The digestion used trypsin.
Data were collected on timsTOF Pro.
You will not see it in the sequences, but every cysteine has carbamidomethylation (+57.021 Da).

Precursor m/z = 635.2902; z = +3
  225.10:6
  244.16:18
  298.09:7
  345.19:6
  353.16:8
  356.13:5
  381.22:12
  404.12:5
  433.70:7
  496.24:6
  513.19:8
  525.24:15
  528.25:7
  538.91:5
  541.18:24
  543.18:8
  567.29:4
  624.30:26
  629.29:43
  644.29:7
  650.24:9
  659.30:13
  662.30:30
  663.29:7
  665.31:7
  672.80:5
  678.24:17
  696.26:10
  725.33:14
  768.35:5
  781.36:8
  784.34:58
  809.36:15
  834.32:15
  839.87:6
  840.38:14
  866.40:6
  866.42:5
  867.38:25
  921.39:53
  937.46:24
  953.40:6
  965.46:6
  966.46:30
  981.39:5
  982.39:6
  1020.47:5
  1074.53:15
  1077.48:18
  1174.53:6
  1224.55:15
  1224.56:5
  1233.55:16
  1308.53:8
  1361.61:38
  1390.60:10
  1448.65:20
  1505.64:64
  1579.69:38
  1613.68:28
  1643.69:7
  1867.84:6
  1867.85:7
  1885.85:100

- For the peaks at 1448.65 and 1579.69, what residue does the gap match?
  The spacing comes out at 131.04. That corresponds to methionine (M), residue mass 131.04.

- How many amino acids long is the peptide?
  A total of 17 residues.

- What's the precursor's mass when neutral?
  Neutral mass = 3 × (m/z − 1.00728) = 1902.849 Da.

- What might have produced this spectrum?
  QPVMSHFGVHCGADHPK
Match probability: 0.99
Alternatives: none

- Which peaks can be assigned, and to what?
  y2 244.16
y3 381.22
y4 496.24
y5 567.29
y6 624.30
y7 784.34
y8 921.39
y9 1020.47
y10 1077.48
y11 1224.56
y12 1361.61
y13 1448.65
y14 1579.69
y15²⁺ 839.87
y12-NH3²⁺ 672.80
b5-H2O 525.24
b6-H2O 662.30
b6-NH3 663.29
b7-H2O 809.36
b8-H2O 866.40
b8-NH3 867.38
b8-H2O²⁺ 433.70
b9-H2O 965.46
b9-NH3 966.46
b13-H2O 1390.60
b14-H2O 1505.64
b15-NH3 1643.69
prec-H2O³⁺ 629.29
internal-SH 225.10
internal-CGAD 404.12

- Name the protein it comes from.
  trypsin (cfi, A0A8D0DBK5, Sander lucioperca), residues 121 to 137.

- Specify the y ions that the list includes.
  y2, y3, y4, y5, y6, y7, y8, y9, y10, y11, y12, y13, y14 and y15.

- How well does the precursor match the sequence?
  Computed m/z 635.2945, giving -6.8 ppm error.

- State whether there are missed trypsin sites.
  Missed cleavages: none.